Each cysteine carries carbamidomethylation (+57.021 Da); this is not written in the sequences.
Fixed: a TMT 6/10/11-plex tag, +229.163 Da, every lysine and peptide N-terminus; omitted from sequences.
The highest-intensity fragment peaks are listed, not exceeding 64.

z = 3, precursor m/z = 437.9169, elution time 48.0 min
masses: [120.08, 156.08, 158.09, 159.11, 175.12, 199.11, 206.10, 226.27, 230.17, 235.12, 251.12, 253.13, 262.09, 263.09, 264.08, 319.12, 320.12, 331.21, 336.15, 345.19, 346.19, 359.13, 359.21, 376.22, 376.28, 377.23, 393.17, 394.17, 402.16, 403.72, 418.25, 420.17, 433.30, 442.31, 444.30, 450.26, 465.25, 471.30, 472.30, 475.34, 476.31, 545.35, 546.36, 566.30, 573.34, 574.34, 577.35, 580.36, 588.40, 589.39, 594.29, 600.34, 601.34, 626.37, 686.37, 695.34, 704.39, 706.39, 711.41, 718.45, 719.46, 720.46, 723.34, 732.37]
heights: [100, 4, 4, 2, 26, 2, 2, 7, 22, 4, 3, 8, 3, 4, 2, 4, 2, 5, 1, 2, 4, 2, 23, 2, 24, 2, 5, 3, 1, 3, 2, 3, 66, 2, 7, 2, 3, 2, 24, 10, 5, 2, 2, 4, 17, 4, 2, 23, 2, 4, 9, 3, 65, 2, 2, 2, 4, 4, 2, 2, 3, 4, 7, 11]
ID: ELEMFGK
Estimated confidence: 0.98
Formula: C54[13C]8H100N10[15N]2O16S
Theoretical neutral mass: 1310.7310 Da
Intensity explained: 68%
Bond coverage: 6 of 6
Peaks accounted for:
120.08 immonium F
230.17 whole tag
331.21 a1
359.21 b1
376.28 y1
433.30 y2
444.30 a2
472.30 b2
573.34 a3
580.36 y3
601.34 b3
704.39 a4
711.41 y4
732.37 b4

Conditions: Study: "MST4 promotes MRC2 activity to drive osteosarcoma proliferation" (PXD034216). The sample was taken from Homo sapiens. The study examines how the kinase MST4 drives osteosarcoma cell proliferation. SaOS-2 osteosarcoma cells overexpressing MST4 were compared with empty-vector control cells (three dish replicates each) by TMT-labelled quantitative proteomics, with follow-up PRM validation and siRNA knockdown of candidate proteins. Sample details: strain: SaOS-2; material: osteosarcoma cells; tmt mix: MST4 overexpression and empty vector control, three replicates each. Cleaved with trypsin. For these measurements the instrument was Orbitrap Fusion and fragmentation was done by HCD.